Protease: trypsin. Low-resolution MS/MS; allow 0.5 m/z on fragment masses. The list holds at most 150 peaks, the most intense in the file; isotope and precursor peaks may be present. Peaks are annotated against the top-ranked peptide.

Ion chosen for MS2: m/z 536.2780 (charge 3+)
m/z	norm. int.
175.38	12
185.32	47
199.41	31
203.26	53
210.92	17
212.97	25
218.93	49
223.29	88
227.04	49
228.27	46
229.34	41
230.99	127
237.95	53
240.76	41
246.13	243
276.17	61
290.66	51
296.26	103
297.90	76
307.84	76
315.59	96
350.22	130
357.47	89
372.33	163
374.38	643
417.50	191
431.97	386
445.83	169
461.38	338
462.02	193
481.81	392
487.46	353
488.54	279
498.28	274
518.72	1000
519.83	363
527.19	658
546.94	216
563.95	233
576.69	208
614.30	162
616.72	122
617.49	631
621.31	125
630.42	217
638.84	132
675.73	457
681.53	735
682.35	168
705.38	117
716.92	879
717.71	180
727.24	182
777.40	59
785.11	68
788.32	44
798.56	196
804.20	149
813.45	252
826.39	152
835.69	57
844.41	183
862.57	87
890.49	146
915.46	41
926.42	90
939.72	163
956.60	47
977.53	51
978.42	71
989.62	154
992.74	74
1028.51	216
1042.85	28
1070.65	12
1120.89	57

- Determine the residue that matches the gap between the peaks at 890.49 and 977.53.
  Subtraction gives 87.04, which matches the residue mass of serine (S) (87.03).

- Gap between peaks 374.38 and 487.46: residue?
  A residue mass of 113.08, that of leucine or isoleucine (L/I), matches the observed gap of 113.08.

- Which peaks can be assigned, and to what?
  y2 246.13; y3 374.38; y4 487.46; y5 630.42; b5 614.30; b5 2+ 307.84; b6 727.24; b7 890.49; b7 2+ 445.83; b8 977.53; b10 2+ 617.49; b11 2+ 681.53; b12 2+ 716.92; y7-H2O 2+ 431.97

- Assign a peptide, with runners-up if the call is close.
  1. ARQEELYSE(+14.02)LQAR, 90%

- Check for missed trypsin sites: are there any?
  The missed-cleavage count is 1, with no cut after R2.

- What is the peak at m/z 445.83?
  For m/z 445.83, the assignment is b7 2+: the first 7 residues (ARQEELY), charge 2+.

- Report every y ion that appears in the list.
  y2, y3, y4 and y5.

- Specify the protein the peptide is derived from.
  Plectin (PLEC, Q15149), residues 3356 to 3368.